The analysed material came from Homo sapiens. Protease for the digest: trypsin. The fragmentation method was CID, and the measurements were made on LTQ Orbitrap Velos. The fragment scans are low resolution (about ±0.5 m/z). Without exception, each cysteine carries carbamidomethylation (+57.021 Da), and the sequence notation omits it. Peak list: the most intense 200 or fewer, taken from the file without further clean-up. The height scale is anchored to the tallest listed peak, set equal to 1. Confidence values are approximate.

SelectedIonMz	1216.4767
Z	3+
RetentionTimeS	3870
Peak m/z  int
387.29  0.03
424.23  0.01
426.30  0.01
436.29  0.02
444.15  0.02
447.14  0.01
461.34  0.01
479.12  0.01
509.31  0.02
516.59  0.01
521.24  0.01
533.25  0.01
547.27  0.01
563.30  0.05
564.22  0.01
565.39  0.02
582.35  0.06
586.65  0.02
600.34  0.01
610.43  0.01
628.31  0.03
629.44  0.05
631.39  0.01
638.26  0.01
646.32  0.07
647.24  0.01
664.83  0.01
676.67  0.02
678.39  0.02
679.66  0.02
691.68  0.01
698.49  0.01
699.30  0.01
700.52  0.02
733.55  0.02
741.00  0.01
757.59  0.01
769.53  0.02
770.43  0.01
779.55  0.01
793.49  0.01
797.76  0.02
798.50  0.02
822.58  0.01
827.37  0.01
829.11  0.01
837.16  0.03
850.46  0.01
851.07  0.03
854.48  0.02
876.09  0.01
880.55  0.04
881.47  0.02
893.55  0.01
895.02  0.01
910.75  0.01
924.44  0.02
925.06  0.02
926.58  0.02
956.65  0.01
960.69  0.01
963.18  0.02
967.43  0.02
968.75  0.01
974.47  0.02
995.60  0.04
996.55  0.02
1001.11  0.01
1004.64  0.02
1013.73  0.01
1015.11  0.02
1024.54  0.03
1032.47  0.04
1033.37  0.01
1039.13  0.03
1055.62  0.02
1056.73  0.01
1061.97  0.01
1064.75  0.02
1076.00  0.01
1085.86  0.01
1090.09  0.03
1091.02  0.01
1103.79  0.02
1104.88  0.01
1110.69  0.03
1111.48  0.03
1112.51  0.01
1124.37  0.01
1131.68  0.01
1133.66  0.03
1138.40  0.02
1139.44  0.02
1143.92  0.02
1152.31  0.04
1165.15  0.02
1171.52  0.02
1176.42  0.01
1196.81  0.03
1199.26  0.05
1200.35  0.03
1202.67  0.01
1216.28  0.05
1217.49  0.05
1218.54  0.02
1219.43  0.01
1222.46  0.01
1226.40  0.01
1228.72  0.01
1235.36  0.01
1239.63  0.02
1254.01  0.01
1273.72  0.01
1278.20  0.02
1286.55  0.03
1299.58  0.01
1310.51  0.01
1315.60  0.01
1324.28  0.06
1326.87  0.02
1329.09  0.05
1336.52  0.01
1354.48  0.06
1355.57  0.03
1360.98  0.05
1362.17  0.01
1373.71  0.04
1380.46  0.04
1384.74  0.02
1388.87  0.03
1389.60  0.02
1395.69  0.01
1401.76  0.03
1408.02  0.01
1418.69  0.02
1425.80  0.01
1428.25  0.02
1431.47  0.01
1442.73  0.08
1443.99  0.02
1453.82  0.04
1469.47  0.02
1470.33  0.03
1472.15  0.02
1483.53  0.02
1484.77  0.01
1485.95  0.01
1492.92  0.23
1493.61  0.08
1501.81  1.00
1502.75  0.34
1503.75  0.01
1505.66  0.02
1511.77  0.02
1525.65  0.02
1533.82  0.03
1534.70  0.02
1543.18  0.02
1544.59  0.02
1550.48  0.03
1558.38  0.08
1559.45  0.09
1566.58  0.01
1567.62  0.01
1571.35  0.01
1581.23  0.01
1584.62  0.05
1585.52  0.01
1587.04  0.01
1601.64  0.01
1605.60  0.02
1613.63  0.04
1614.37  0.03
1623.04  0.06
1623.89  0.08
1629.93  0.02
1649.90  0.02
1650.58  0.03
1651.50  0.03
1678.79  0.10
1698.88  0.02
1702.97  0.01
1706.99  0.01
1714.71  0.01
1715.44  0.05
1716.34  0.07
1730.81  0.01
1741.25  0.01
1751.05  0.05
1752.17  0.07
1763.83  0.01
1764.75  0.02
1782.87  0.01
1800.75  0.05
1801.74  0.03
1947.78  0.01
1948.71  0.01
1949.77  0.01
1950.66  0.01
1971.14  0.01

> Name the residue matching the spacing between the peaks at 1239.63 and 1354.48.
The step is 114.85; aspartate (D) has residue mass 115.03 and matches it.

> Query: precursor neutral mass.
3646.408 Da, the result of (m/z minus 1.00728) times 3.

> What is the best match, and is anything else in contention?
{"M[+15.9949]AGQEIPEEGREVEEFSEDDDEDDSDDSEAEK": 0.99}

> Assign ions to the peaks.
y5 at 563.30, y11 at 1239.63, y12 at 1354.48, y13 at 1469.47, y14 at 1584.62, y16 at 1800.75, y17++ at 974.47, y23++ at 1324.28, y26++ at 1501.81, y27++ at 1558.38, y30++ at 1715.44, b6 at 646.32, b13 at 1442.73, b15++ at 851.07, b16++ at 924.44, b18++ at 1032.47, b19++ at 1090.09, b25++ at 1428.25, b27++ at 1543.18, b6-H2O at 628.31, y26-H2O++ or y26-NH3++ at 1492.92, y5 isotope at 564.22, b6 isotope at 647.24, y12 isotope at 1355.57, y13 isotope at 1470.33, y14 isotope at 1585.52, y16 isotope at 1801.74